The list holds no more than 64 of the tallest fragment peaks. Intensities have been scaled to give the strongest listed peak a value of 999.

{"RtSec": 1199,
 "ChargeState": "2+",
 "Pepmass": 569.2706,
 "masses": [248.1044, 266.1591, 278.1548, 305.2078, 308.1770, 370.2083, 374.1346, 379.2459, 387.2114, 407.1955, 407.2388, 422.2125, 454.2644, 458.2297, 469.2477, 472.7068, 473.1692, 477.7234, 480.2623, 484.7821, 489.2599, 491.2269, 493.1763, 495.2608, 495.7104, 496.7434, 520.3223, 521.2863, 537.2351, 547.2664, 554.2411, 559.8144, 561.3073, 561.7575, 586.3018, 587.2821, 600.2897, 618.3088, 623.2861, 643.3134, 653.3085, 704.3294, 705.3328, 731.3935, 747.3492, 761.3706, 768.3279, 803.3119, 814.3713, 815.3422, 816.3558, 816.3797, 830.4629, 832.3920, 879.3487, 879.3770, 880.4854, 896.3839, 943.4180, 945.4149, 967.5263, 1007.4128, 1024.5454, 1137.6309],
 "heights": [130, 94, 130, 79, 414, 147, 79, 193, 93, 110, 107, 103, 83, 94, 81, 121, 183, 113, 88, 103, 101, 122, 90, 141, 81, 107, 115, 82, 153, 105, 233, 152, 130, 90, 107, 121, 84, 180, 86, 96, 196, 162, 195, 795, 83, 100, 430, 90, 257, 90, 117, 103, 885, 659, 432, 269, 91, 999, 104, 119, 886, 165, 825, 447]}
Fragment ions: 278.1548 = y2; 407.1955 = y3; 554.2411 = y4; 653.3085 = y5; 768.3279 = y6; 896.3839 = y7; 370.2083 = b3; 704.3294 = y6-CH4SO; 832.3920 = y7-CH4SO; 879.3487 = y7-NH3; 1007.4128 = y8-NH3
Proposed peptide: LQQDVM[Oxidation]EMK, 99%
Chemical formula: C46H80N12O17S2; Mass error: +5.3 ppm; Intensity explained: 27%; Bonds covered: 6 of 8; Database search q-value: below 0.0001; Source protein: Kinesin-like protein KIF21A (KIF21A, Q7Z4S6); Taxon: Homo sapiens; Order taken from the database: L1-Q2, M8-K9

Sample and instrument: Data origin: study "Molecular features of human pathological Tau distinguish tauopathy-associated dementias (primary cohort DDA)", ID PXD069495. Taxon: Homo sapiens. The sample: material: cerebral cortex; clinical group: Alzheimer disease; extract: sarkosyl-insoluble fraction. Protease used: trypsin. Note that the instrument was timsTOF Pro.